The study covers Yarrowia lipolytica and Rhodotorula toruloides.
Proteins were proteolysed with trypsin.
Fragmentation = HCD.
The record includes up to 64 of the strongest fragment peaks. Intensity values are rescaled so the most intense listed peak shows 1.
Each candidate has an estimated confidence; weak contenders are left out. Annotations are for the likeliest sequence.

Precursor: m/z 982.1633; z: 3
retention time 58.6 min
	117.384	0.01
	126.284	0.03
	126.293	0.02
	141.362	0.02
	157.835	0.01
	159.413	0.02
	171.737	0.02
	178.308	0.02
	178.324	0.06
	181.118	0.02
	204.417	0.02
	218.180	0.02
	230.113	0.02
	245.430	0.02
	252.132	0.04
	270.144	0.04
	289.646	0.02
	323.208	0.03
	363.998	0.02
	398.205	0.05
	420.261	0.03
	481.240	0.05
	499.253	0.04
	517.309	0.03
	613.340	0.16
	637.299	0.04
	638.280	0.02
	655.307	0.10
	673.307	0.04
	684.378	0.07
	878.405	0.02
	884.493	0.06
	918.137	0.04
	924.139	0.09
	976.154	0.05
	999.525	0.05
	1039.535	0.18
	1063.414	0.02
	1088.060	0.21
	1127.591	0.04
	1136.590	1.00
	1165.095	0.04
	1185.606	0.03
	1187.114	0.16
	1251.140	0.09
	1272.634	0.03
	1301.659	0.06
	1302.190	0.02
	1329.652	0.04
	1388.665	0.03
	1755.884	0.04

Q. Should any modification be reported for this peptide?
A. No, nothing to report.

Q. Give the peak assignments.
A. 613.340 (y6); 684.378 (y7); 884.493 (y9); 999.525 (y10); 1185.606 (y11); 1272.634 (y12); 1329.652 (y13); 1039.535 (y20²⁺); 1088.060 (y21²⁺); 1136.590 (y22²⁺); 1187.114 (y23²⁺); 1251.140 (y24²⁺); 1301.659 (y25²⁺); 924.139 (y27³⁺); 673.307 (b7); 1127.591 (y22-H2O²⁺); 655.307 (b7-H2O); 976.154 (prec-H2O³⁺); 230.113 (internal-TQ); 252.132 (internal-PAT-H2O); 270.144 (internal-PAT); 323.208 (internal-PPK); 398.205 (internal-PATQ); 420.261 (internal-PPPK); 499.253 (internal-PATQT); 517.309 (internal-PPPPK)

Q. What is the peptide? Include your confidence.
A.
1. SSPATQTPPPPKPEVTGSWDSLAPQAAAR [99%]